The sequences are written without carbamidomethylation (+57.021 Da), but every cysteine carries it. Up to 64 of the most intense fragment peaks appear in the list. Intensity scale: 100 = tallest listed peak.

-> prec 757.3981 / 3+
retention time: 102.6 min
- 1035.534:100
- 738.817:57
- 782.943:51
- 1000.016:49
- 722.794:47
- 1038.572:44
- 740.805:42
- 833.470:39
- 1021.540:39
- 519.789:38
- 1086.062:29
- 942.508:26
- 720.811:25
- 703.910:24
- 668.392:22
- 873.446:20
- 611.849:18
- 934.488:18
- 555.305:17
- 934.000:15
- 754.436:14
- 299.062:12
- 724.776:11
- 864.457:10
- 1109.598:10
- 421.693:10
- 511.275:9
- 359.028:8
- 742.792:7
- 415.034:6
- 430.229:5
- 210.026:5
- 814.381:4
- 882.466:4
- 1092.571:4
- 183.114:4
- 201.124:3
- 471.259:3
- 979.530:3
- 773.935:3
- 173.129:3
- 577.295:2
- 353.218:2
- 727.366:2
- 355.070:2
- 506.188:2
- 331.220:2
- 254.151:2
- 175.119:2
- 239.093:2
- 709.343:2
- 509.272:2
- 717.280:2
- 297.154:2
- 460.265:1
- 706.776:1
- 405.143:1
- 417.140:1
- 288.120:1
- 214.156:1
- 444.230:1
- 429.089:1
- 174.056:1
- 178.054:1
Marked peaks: y1 +R 175.119, y2 +R 331.220, y3 +E 460.265, y8++ 471.259, y9 +P 1038.572, y9++ 519.789, y10 +A 1109.598, y10++ 555.305, y11++ +L 611.849, y12++ +I 668.392, y13++ +A 703.910, y14++ +T 754.436, y15++ +G 782.943, y16++ +T 833.470, y17++ +W(+31.99) 942.508, y18++ +D 1000.016, y19++ +A 1035.534, y20++ +T 1086.062, b2 +VT 201.124, y9-NH3 1021.540, y9-NH3++ 511.275, y10-NH3 1092.571, y15-H2O++ 773.935, y17-NH3++ 934.000, b2-H2O 183.114, b3-H2O 254.151, a2 173.129, internal TAD 288.120, internal PGVV 353.218, internal ADW(+31.99) 405.143, internal TADW(+31.99) 506.188
Possible identities: {"VTADW(+31.99)TGTAILAPPGVVEERR": "strong, 90%"}
Modified residues: dioxidation on W5
Chemical formula: C99H160N28O33
Calculated monoisotopic mass: 2269.1703 Da
Backbone bonds with an ion: 16 of 20
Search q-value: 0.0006
Source protein: Phospholipid/glycerol acyltransferase domain-containing protein (CHLRE_05g248150v5, A0A2K3DS05)
Residues: 339-359
Taxon: Chlamydomonas reinhardtii
Neutral mass: 2269.172 Da
Stretches of unproven order: P14-E18

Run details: The sample comes from Chlamydomonas reinhardtii. The digesting enzyme was trypsin. MS instrument: Q Exactive HF.